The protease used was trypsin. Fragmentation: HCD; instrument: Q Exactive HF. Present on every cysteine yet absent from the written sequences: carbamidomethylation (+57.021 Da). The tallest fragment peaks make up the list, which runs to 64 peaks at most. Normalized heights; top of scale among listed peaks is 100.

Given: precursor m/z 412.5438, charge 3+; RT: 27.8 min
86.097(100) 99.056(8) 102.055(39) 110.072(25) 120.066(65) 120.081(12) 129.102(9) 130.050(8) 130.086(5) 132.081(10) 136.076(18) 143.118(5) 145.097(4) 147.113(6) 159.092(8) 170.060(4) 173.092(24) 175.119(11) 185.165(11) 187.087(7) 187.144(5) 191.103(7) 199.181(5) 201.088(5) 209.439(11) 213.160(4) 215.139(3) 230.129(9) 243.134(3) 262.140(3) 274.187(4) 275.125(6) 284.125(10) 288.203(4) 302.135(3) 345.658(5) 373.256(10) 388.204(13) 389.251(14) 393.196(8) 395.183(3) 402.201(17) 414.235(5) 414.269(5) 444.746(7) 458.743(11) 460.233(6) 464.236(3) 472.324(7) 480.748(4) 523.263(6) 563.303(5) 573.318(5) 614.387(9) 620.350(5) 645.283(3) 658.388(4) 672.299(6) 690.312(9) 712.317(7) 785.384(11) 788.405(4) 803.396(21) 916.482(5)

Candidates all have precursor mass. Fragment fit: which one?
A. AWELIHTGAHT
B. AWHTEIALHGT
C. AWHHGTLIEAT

C - AWHHGTLIEAT. Matched fragment ions of the b and y series: 1 for A, 2 for B and 10 for C.

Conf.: high
Identified fragments:
ion	m/z
y1 +T	120.07
y2 +A	191.10
b3 +AWH	395.18
b6 +HGT	690.31
b6(2+)	345.66
b7 +L	803.40
b7(2+)	402.20
b8 +I	916.48
b8(2+)	458.74
b9(2+) +E	523.26
y1-H2O	102.06
y2-H2O	173.09
y3-H2O	302.14
y9-H2O(2+)	480.75
b6-H2O	672.30
b7-H2O	785.38
b7-H2O(2+)	393.20
a2	230.13
int(TL-CO)	187.14
int(EA)	201.09
int(TL)	215.14
int(IE)	243.13
int(HH)	275.13
imm L/I	86.10
imm H	110.07
imm W	159.09